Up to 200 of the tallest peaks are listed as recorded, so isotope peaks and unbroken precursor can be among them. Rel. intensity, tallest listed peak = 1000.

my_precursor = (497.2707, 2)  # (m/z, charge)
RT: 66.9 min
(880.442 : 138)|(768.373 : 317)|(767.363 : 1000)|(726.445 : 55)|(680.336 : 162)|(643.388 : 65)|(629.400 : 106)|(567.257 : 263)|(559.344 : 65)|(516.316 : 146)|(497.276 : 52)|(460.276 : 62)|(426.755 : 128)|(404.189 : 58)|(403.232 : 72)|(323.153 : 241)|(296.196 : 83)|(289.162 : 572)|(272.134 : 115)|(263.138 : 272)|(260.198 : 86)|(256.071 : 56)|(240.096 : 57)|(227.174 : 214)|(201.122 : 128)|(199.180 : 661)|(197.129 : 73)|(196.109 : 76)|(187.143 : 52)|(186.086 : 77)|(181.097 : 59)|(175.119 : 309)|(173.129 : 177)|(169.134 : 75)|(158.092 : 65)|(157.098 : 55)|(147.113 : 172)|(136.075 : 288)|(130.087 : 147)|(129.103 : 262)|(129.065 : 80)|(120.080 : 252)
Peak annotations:
175.119: y1 +R
289.162: y2 +N
404.189: y3 +D
567.257: y4 +Y
680.336: y5 +L
767.363: y6 +S
880.442: y7 +L
227.174: b2 +LL
158.092: y1-NH3
272.134: y2-NH3
296.196: b3-H2O
199.180: a2
173.129: internal LS-CO
201.122: internal LS
136.075: immonium Y
768.373: y6 M+1
Sequence: LLSLYDNR, 99%
Mods: none
Elemental formula: C44H72N12O14
Calculated mass: 992.5291 Da
Mass error: -2.3 ppm
Explained intensity: 62%
Backbone bonds with an ion: 7 of 7
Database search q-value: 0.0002
Protein match: Slit homolog 3 protein (Slit3, O88280)
Precursor neutral mass: 992.527 Da
Stretches of unproven order: none

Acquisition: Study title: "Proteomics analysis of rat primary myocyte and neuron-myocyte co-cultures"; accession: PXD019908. The analysed material came from Rattus norvegicus. Sample details: material: neonatal cardiomyocyte and sympathetic neuron co-culture cells; treatment: co-culture with sympathetic stellate neurons. Cleavage enzyme: trypsin. Acquisition instrument: Q Exactive.